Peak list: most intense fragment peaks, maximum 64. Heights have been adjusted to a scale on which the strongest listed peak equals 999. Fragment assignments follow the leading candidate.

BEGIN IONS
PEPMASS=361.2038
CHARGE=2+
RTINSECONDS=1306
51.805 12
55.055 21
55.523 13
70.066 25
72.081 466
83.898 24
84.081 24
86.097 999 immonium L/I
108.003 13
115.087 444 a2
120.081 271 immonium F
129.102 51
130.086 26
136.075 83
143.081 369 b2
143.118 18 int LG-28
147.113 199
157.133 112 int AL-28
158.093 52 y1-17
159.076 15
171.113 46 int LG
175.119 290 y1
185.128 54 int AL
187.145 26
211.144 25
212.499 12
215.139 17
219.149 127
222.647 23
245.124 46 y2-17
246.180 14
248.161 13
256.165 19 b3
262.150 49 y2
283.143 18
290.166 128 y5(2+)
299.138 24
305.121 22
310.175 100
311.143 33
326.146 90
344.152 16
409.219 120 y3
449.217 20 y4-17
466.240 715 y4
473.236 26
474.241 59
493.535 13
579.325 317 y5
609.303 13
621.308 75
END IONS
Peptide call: AALGFSR
Match confidence: 0.98
Runners-up: -
Modified residues: none
Monoisotopic mass: 720.3919 Da
Precursor mass error: +1.6 ppm
Share of listed intensity explained: 70%
Bonds covered: 5 of 6
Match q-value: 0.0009
Source protein: long-chain-fatty-acid--CoA ligase (PSYICH_LOCUS13711, A0A9P0D114)
Location: 432-438
Taxon: Psylliodes chrysocephalus
Neutral mass: 720.393 Da
Order not shown by the fragments: none

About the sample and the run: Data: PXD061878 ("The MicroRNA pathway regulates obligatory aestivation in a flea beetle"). The biological source of the sample is Psylliodes chrysocephalus. Conditions of this sample: material: whole body, adult females (pool of 4). Enzymatic digestion was performed using trypsin. Fragmentation by HCD; spectra measured on Q Exactive.